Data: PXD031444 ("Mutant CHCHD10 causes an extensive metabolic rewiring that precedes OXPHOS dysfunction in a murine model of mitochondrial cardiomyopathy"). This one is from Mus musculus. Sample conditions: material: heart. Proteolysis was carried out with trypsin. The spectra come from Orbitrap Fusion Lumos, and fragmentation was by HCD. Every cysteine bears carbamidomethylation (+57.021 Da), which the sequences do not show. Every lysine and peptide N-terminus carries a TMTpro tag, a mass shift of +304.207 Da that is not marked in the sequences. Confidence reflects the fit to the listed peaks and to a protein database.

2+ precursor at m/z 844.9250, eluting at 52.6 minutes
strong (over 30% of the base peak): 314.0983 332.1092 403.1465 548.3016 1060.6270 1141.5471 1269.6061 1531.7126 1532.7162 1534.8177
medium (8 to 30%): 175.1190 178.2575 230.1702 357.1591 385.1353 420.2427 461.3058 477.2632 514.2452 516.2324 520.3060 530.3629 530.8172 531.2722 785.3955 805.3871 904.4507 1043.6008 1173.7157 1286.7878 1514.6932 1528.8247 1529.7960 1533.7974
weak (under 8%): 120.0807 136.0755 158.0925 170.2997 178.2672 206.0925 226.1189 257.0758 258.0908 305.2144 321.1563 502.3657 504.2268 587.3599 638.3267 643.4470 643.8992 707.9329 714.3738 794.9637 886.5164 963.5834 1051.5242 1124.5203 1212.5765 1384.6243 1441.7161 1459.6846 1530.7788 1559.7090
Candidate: DGAPCVFGGSVYR
How sure: 0.99
Modified residues: only the fixed ones
Formula: C68[13C]7H114N18[15N]2O22S
Calculated mass: 1687.8313 Da
Share of listed intensity explained: 30%
Cleavages seen: 7 of 12
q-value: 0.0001
Source protein: CCN family member 2 (Ccn2, P29268)
Protein positions: 98-110
Measured neutral mass: 1687.835 Da
Matched peaks: immonium F (120.0807); immonium Y (136.0755); y1-NH3 (158.0925); y1 (175.1190); int(GAP) (226.1189); tag ion (305.2144); y2-NH3 (321.1563); int(PCV) (357.1591); b1 (420.2427); b2 (477.2632); int(PCVF) (504.2268); a3 (520.3060); b3 (548.3016); y6 (638.3267); y7 (785.3955); b5 (805.3871); b6 (904.4507); b7 (1051.5242); y10-NH3 (1124.5203); y10 (1141.5471); y11 (1212.5765); y12 (1269.6061)